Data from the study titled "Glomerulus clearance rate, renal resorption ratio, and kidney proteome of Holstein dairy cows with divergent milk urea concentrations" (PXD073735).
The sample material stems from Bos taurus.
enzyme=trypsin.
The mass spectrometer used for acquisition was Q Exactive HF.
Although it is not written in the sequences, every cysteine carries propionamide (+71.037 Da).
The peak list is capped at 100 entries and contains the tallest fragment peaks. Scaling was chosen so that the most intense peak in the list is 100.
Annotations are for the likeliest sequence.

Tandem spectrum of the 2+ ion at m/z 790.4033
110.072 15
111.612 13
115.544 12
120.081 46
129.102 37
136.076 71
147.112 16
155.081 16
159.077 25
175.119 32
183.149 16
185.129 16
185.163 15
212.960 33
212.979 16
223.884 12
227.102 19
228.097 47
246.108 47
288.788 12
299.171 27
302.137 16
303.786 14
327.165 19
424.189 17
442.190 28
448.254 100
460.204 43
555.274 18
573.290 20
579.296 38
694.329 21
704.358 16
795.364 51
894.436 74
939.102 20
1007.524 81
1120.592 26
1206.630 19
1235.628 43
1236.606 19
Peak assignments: 147.11 -> y1+, 448.25 -> y4+, 579.30 -> y5+, 694.33 -> y6+, 795.36 -> y7+, 894.44 -> y8+, 1007.52 -> y9+, 1120.59 -> y10+, 1235.63 -> y11+, 159.08 -> b2+, 246.11 -> b3+, 460.20 -> b5+, 573.29 -> b6+, 129.10 -> y1-H2O+, 228.10 -> b3-H2O+, 327.17 -> b4-H2O+, 442.19 -> b5-H2O+, 555.27 -> b6-H2O+, 302.14 -> internal SVD, 120.08 -> imm F
Proposed peptide: TGSVDIIVTDMPFGK
Est. probability: 99%
Formula: C70H114N16O23S; Theoretical neutral mass: 1578.7963 Da; Share of listed intensity explained: 65%; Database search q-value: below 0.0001; Source protein: tRNA (guanine(6)-N(2))-methyltransferase THUMP3 (THUMPD3, Q2T9W2); Taxon: Bos taurus; Neutral mass: 1578.792 Da; Residues the ladder does not order: T1-G2, P12-G14